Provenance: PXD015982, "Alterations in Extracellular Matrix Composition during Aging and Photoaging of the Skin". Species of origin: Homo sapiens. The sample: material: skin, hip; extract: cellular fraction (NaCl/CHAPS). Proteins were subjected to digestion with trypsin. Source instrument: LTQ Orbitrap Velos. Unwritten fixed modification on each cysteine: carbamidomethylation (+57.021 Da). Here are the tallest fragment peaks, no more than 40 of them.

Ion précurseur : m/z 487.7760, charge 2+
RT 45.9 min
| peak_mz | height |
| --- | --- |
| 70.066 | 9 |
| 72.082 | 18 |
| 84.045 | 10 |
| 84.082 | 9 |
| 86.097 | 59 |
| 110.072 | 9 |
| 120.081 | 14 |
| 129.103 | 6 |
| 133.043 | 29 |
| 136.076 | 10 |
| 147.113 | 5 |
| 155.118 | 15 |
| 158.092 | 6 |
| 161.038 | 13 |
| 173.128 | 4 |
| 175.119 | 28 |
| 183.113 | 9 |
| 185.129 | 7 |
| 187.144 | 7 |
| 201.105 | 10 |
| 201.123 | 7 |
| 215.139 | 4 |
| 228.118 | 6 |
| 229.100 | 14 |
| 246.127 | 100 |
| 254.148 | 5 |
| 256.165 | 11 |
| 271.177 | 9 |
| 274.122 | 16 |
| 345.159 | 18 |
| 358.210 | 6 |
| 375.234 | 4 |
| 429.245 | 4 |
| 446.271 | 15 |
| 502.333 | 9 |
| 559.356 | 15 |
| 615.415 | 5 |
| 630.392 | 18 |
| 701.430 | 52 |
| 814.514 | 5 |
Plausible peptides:
* CLAALASLR	high
Modifications: only the fixed ones | Chemical formula: C41H75N13O12S | Precursor error: -0.5 ppm | Share of listed intensity explained: 71% | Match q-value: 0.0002 | Organism: Homo sapiens
Peaks accounted for:
imm(L/I): 86.097
a1: 133.043
y1-NH3: 158.092
SL-CO internal: 173.128
y1: 175.119
SL-H2O internal: 183.113
LA internal: 185.129
SL internal: 201.123
a2: 246.127
LAA internal: 256.165
y2-NH3: 271.177
b2: 274.122
b3: 345.159
y3-NH3: 358.210
y3: 375.234
y4-NH3: 429.245
y4: 446.271
y5: 559.356
y6: 630.392
y7: 701.430
y8: 814.514